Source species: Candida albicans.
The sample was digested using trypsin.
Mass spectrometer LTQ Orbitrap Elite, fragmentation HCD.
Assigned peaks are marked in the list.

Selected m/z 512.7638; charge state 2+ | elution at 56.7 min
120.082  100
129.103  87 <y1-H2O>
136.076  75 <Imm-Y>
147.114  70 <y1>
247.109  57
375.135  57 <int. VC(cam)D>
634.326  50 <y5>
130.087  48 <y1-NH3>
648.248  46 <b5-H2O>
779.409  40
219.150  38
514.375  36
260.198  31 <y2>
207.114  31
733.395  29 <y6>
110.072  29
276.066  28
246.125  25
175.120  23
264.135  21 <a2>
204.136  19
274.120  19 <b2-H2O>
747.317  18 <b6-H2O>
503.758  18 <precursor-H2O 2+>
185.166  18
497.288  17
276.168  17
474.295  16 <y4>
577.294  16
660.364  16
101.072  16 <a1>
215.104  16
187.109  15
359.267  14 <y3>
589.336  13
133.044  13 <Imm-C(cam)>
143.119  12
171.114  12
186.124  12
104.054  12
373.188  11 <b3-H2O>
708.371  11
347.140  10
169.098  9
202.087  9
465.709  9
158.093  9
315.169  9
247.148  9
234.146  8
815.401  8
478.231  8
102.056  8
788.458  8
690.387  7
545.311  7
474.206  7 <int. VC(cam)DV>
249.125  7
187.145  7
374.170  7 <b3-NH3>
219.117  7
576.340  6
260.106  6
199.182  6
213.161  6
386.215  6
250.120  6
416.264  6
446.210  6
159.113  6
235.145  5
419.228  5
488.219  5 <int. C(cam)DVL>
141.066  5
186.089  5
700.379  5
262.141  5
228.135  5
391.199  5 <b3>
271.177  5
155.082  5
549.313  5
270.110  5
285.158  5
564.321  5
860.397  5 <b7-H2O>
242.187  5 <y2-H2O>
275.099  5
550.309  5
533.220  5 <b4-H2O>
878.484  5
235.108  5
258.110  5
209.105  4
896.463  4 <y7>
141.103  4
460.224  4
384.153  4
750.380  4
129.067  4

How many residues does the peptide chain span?
Residue count: 8.

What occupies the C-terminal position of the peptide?
Lysine (K).

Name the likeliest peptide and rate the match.
QYVC(cam)DVLK
Reliability: 99%
Other contenders: nothing close
Apparently also in the isolation window: SFKDVLEGK, 2+, precursor 511.78. Ions: y2 204.136, b2 235.108, b4 478.231, y6 660.364, b6 690.387, y7 788.458